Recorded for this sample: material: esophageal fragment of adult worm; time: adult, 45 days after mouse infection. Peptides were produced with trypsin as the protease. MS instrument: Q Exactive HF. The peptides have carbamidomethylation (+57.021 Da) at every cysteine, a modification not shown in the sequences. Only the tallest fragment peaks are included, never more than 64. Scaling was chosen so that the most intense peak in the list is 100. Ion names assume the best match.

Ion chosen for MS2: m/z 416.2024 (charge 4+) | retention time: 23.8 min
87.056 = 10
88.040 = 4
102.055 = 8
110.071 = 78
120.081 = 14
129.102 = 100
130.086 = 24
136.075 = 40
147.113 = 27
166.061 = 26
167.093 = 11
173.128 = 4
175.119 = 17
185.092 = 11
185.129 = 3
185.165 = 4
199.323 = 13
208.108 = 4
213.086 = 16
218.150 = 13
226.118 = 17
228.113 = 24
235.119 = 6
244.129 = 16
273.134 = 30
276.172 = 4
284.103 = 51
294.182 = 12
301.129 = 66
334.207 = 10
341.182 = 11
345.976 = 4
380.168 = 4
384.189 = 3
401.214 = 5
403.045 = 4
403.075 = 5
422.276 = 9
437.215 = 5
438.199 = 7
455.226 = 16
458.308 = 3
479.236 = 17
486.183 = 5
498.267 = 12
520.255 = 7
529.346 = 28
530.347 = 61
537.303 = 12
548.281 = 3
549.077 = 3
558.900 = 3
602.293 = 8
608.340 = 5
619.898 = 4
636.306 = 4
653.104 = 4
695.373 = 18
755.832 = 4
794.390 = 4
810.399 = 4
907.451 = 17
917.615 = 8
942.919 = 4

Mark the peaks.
{"y1 +K": 147.113, "y2 +F": 294.182, "y3 +K": 422.276, "y4 +D": 537.303, "y5 +A": 608.340, "y6 +S": 695.373, "y7 +D": 810.399, "y8 +P": 907.451, "b2 +YH": 301.129, "y1-H2O": 129.102, "y1-NH3": 130.086, "y2-H2O": 276.172, "b3-H2O": 380.168, "a2": 273.134, "internal PDK": 341.182, "internal PDKN": 455.226, "internal PDSAD": 486.183, "immonium N": 87.056, "immonium D": 88.040, "immonium H": 110.071, "immonium F": 120.081, "immonium Y": 136.075}

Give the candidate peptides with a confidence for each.
YHPDKNPDSADKFK, 0.99